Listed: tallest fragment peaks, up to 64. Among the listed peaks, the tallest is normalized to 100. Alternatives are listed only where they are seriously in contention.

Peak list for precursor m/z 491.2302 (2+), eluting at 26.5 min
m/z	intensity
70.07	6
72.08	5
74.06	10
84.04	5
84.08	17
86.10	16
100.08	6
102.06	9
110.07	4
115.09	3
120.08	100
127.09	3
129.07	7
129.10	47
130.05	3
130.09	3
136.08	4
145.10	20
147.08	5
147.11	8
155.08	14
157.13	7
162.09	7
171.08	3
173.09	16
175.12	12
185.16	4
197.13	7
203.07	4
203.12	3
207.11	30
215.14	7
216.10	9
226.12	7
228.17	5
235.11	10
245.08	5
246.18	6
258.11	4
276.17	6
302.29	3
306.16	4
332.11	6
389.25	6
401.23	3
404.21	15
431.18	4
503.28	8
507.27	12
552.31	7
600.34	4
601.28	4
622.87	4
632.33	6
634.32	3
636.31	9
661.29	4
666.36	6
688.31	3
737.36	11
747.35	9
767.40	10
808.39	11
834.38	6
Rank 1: FSDEVKEQ (0.95)
Modifications: none | Precursor error: +0.8 ppm | Bonds covered: 6 of 7 | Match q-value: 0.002 | Species: Ectocarpus siliculosus | Neutral mass: 980.446 Da | Cleavage: one end was not made by the enzyme
Ions assigned:
- y1, 147.08
- y3, 404.21
- y4, 503.28
- y5, 632.33
- y6, 747.35
- y7, 834.38
- b2, 235.11
- y1-H2O, 129.07
- y1-NH3, 130.05
- y2-H2O, 258.11
- a2, 207.11
- SDE internal, 332.11
- SDEV internal, 431.18
- Imm-V, 72.08
- Imm-E-H2O, 84.04
- Imm-K-NH3, 84.08
- Imm-E, 102.06
- Imm-F, 120.08

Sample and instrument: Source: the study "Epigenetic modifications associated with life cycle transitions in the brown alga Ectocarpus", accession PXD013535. The analysed material came from Ectocarpus siliculosus. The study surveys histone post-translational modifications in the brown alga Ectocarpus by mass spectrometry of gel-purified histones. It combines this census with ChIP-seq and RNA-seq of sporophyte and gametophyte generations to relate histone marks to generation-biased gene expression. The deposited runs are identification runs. The sample: strain: Ec32; material: histones from isolated nuclei; extract: acid-extracted histones, SDS-PAGE gel band, protease digest. Protein cleavage by trypsin. MS/MS on Q Exactive HF-X, fragmentation by HCD.